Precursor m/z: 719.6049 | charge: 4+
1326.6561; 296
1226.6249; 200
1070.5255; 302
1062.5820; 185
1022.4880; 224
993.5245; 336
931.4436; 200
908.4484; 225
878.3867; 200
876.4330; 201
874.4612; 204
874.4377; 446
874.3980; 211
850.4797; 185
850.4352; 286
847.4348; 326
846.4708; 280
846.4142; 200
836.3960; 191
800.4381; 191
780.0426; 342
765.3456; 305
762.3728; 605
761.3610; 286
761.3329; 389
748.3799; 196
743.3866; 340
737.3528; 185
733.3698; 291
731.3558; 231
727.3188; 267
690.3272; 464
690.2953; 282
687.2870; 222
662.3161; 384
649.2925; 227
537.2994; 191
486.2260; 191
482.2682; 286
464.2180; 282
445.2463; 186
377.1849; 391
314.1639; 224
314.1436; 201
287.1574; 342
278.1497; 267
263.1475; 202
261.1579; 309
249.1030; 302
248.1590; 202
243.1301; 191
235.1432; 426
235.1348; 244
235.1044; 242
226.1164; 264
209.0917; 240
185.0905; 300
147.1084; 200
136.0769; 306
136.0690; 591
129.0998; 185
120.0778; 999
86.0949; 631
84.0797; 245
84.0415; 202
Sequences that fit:
1. YVNLEEADNQTLDSYRNEIAYLNK (0.60)
Precursor neutral mass: 2874.390 Da
Peak assignments:
* 86.09 = immonium L/I
* 235.14 = a2
* 377.18 = b3
* 743.39 = y12^2
* 261.16 = y2
* 136.08 = immonium Y
* 850.44 = y14^2
* 537.30 = y4
* 850.48 = y7

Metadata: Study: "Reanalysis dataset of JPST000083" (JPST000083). Species sampled: Homo sapiens. Conditions of this sample: strain: 414C2 induced pluripotent stem cell line; material: cells. Protease: trypsin. The mass spectrometer used for acquisition was TripleTOF 5600.